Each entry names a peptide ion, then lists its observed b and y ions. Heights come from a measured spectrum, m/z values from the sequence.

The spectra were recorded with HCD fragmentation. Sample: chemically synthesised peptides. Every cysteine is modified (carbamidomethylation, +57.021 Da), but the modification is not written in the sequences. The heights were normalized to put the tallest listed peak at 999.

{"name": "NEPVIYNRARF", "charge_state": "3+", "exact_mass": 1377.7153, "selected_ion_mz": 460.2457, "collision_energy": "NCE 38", "mass_to_charge": [166.086,244.093,322.187,332.188,341.146,393.224,413.720,470.262,519.796,568.322,632.844,826.432,939.516], "height": [60,150,30,40,10,60,260,849,919,999,10,40,30], "assignment": ["y1","b2","y2","y5++","b3","y3","y6++","y7++","y8++","y9++","y10++","y6","y7"]}

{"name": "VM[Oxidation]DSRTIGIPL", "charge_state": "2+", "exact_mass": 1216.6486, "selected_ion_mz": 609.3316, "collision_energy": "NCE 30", "mass_to_charge": [132.102,229.155,438.716,819.403,876.424,971.552,989.508], "height": [20,999,50,10,100,40,450], "assignment": ["y1","y2","b8++","b7","b8","y9","b9"]}

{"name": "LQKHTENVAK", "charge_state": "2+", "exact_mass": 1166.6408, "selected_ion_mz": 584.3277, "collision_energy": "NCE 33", "mass_to_charge": [147.113,218.150,242.150,317.218,399.709,426.222,431.261,463.756,475.756,511.275,527.786,560.304,608.352,661.352,798.410,851.437,926.505,950.505,1021.543], "height": [310,380,500,50,200,50,100,350,90,90,110,160,50,519,999,90,639,160,120], "assignment": ["y1","y2","b2","y3","y7++","b7++","y4","y8++","b8++","b9++","y9++","y5","b5","y6","y7","b7","y8","b8","b9"]}

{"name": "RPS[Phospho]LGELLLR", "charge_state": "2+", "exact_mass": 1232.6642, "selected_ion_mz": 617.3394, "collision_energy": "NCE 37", "mass_to_charge": [175.119,254.161,288.203,401.287,514.371,643.414,700.435,720.308,813.519,833.392,946.476], "height": [729,999,80,50,230,30,220,70,380,60,40], "assignment": ["y1","b2","y2","y3","y4","y5","y6","b6","y7","b7","b8"]}

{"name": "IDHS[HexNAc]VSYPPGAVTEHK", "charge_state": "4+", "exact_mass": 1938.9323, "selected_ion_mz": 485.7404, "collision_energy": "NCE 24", "mass_to_charge": [147.113,284.172,419.725,468.251,514.262,549.783,613.330,642.833,684.367,741.389,838.442,935.495], "height": [20,30,40,999,60,30,50,20,30,130,509,60], "assignment": ["y1","y2","y8++","y9++","y4","y10++","y5","y12++","y6","y7","y8","y9"]}

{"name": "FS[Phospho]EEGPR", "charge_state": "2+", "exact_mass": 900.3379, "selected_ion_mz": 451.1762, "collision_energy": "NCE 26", "mass_to_charge": [175.119,272.172,315.074,329.193,444.117,458.236,573.159,587.278,754.277], "height": [80,130,240,999,20,909,50,749,599], "assignment": ["y1","y2","b2","y3","b3","y4","b4","y5","y6"]}

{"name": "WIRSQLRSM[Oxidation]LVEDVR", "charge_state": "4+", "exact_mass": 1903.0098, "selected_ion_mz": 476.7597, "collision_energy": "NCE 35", "mass_to_charge": [175.119,274.187,389.214,392.210,470.777,514.293,518.257,535.623,573.317,587.811,617.325,644.353,671.362,693.887,730.409], "height": [160,999,100,60,20,50,310,20,150,290,80,110,10,20,10], "assignment": ["y1","y2","y3","b9+++","b7++","b8++","y4","y13+++","y14+++","b9++","y5","b10++","b5","b11++","y6"]}